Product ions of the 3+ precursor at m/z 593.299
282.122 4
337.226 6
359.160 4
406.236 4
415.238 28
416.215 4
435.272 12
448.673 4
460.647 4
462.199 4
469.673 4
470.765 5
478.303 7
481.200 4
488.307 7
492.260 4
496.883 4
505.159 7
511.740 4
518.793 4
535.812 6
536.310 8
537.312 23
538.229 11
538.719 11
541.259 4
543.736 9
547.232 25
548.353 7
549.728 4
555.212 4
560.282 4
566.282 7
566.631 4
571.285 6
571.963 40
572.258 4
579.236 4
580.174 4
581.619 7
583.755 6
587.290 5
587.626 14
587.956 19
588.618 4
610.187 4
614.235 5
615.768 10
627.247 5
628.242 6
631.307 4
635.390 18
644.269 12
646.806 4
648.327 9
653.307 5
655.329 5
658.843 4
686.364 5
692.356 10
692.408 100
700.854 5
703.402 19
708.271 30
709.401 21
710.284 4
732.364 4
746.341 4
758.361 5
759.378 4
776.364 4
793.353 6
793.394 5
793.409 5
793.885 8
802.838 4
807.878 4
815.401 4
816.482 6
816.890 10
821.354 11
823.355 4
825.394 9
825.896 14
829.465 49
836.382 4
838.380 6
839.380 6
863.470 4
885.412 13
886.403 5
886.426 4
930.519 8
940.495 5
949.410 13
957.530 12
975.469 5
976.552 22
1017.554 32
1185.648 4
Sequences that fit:
* KGEM[Oxidation]MDLQHGSLFLR (confidence 95%)
Theoretical neutral mass: 1776.8651 Da; Intensity explained: 52%; Bonds covered: 11 of 14; Cleavage: one end was not made by the enzyme
Marked peaks: internal-HGS (282.122) | y7-H2O++ (406.236) | y7++ (415.238) | y3 (435.272) | b4 (462.199) | y9++ (535.812) | y9++ iso1 (536.310) | b9++ (543.736) | y4 (548.353) | p-CH4SO+++ (571.963) | b10++ (572.258) | p-H2O+++ (587.290) | p-NH3+++ (587.626) | p-NH3+++ iso1 (587.956) | b11++ (615.768) | y5 (635.390) | b6-CH4SO (644.269) | y11++ (658.843) | y6 (692.408) | b6 (708.271) | y12++ (732.364) | y14-CH4SO++ (793.394) | b14-NH3++ (793.885) | y14-NH3++ (816.890) | b7 (821.354) | y14++ (825.394) | y14++ iso1 (825.896) | y7 (829.465) | b8-CH4SO (885.412) | y8-NH3 (940.495) | b8 (949.410) | y8 (957.530) | y10 (1185.648)

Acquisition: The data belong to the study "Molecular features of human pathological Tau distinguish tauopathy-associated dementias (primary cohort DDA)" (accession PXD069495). Sample: Homo sapiens. Conditions of this sample: material: cerebral cortex; clinical group: chronic traumatic encephalopathy; extract: sarkosyl-insoluble fraction. enzyme=trypsin. Instrument for these spectra: timsTOF Pro.